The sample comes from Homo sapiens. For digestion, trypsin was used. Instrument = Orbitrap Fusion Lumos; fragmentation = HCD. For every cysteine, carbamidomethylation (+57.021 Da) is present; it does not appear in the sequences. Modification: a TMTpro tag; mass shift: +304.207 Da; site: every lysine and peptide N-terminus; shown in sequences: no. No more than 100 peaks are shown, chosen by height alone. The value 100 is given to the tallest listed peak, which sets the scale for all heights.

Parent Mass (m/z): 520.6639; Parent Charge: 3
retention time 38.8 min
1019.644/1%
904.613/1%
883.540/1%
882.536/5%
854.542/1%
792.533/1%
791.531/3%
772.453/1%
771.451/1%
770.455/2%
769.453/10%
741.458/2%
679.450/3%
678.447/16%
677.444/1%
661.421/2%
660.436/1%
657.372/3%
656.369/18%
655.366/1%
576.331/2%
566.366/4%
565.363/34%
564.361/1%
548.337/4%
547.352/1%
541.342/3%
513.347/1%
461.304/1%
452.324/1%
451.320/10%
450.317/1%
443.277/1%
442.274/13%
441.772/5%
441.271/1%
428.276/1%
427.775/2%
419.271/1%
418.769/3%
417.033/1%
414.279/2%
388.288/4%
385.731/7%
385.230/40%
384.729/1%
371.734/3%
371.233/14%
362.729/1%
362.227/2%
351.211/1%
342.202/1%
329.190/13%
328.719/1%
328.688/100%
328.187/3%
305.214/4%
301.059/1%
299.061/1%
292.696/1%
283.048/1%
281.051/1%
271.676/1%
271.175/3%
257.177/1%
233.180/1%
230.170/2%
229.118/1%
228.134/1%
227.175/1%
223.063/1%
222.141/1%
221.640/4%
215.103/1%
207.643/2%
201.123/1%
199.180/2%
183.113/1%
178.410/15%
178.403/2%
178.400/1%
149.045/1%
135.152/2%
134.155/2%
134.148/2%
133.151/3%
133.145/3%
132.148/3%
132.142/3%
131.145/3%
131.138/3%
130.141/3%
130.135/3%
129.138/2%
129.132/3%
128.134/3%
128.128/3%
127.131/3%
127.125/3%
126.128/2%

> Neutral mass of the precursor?
The m/z less the proton mass (1.00728), all multiplied by 3, is 1558.970 Da.

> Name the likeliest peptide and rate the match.
HVDLLINK - almost certain, 99%

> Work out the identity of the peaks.
126.128  tag reporter
127.125  tag reporter
127.131  tag reporter
128.128  tag reporter
128.134  tag reporter
129.132  tag reporter
129.138  tag reporter
130.135  tag reporter
130.141  tag reporter
131.138  tag reporter
131.145  tag reporter
132.142  tag reporter
132.148  tag reporter
133.145  tag reporter
133.151  tag reporter
134.148  tag reporter
134.155  tag reporter
135.152  tag reporter
199.180  internal LL-CO
201.123  internal DL-CO
215.103  internal VD
221.640  b1^2
222.141  b1^2 13C
227.175  internal LL
228.134  internal IN
229.118  internal DL
271.175  b2^2
271.676  b2^2 13C
305.214  intact tag
328.187  internal VDL
328.688  b3^2
329.190  b3^2 13C
342.202  internal DLL
385.230  b4^2
385.731  b4^2 13C
414.279  a1
441.271  internal VDLL
441.772  b5^2
442.274  b1
443.277  b1 13C
451.320  y1
452.324  y1 13C
513.347  a2
541.342  b2
547.352  y2-H2O
548.337  y2-NH3
565.363  y2
566.366  y2 13C
656.369  b3
657.372  b3 13C
660.436  y3-H2O
661.421  y3-NH3
678.447  y3
679.450  y3 13C
741.458  a4
769.453  b4
770.455  b4 13C
791.531  y4
792.533  y4 13C
854.542  a5
882.536  b5
883.540  b5 13C
904.613  y5
1019.644  y6

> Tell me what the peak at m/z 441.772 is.
Ion: b5^2. m/z: 441.772. Corresponds to the first 5 residues (HVDLL), charge 2+.

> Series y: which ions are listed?
y1, y2, y3, y4, y5 and y6.

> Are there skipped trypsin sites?
None.

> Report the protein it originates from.
Sterol carrier protein 2 (SCP2, P22307), residues 143 to 150.